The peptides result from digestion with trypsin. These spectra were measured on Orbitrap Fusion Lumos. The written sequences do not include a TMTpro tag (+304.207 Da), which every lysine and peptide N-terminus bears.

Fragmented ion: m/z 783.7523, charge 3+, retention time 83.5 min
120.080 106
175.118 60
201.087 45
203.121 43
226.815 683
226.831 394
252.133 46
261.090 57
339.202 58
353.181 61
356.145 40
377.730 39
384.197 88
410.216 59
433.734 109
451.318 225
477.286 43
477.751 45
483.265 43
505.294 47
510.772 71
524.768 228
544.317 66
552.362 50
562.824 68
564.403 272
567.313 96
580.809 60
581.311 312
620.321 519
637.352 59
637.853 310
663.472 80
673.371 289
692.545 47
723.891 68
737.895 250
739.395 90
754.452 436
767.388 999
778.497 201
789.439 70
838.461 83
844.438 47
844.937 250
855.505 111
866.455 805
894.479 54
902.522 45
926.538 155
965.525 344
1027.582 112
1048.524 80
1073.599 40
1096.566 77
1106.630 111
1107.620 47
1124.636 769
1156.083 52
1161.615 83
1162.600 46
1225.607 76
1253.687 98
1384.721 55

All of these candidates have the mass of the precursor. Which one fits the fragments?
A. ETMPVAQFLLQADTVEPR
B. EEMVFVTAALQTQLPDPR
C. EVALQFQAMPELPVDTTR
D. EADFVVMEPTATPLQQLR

Option: D; peptide: EADFVVMEPTATPLQQLR.

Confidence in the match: very high, 99%
Annotated peaks:
  175.118 y(1)
  544.317 y(4)
  754.452 y(6)
  377.730 y(6)^2
  855.505 y(7)
  926.538 y(8)
  1027.582 y(9)
  1124.636 y(10)
  562.824 y(10)^2
  1253.687 y(11)
  1384.721 y(12)
  505.294 b(2)
  620.321 b(3)
  767.388 b(4)
  866.455 b(5)
  965.525 b(6)
  1096.566 b(7)
  1225.607 b(8)
  1106.630 y(10)-H2O
  1107.620 y(10)-NH3
  739.395 a(4)
  838.461 a(5)
  261.090 internal-ME
  339.202 internal-PLQ
  120.080 Imm-F